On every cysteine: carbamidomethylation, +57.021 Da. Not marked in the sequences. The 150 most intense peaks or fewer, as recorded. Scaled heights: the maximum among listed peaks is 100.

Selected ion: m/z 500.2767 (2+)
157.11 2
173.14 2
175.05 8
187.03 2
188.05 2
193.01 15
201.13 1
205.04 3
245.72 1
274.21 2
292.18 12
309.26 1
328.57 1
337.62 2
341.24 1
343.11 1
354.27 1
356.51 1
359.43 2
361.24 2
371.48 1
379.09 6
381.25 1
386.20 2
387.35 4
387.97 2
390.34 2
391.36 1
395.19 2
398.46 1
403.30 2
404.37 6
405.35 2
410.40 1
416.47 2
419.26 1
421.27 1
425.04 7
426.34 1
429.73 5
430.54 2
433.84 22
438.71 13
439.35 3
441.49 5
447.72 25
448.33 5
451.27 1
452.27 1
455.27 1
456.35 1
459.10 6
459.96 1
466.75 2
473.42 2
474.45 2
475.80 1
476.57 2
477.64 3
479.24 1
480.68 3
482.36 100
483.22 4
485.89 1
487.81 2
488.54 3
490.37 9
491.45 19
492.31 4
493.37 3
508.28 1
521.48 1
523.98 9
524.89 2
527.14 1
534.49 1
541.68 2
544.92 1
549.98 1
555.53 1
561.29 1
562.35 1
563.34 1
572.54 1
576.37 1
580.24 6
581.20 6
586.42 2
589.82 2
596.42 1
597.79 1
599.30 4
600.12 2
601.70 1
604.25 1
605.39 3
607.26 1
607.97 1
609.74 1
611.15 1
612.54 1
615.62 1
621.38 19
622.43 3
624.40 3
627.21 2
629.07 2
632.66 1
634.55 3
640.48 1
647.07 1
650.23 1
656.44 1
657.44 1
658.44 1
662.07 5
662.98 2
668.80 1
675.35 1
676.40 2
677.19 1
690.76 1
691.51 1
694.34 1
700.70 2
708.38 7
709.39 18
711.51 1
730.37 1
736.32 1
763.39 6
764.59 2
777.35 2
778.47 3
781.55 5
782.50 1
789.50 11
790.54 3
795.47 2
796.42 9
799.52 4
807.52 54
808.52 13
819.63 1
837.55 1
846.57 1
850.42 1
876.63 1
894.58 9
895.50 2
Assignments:
ion	m/z
y2 +SS	193.01
y3 +V	292.18
y4 +S	379.09
y6 +II	605.39
y8 +GH	799.52
b4	395.19
b6 +II	621.38
b7 +S	708.38
b8 +V	807.52
b9 +S	894.58
y2-18	175.05
y3-18	274.21
y4-18	361.24
b5-18	490.37
b8-18	789.50
b9^2 or y9-18^2	447.72
p-18^2	491.45
b6 13C	622.43
b8-18 13C	790.54
b8 13C	808.52
b9 13C	895.50
Best candidate: SLGHIISVSS (almost certain)
Elemental formula: C43H74N12O15 | Monoisotopic mass: 998.5397 Da | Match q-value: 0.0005 | Source protein: Sporulation inhibitor sda (sda, Q7WY62) | Observed mass: 998.539 Da

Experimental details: The specimen is from Bacillus subtilis subsp. subtilis str. 168. Experimental condition: strain: 168 trp+; material: cells (intracellular proteins); extract: Arg-C digest; method: LTQ Orbitrap Elite, CID. Fragmentation was done with CID. Expect fragment mass errors of up to 0.5 m/z.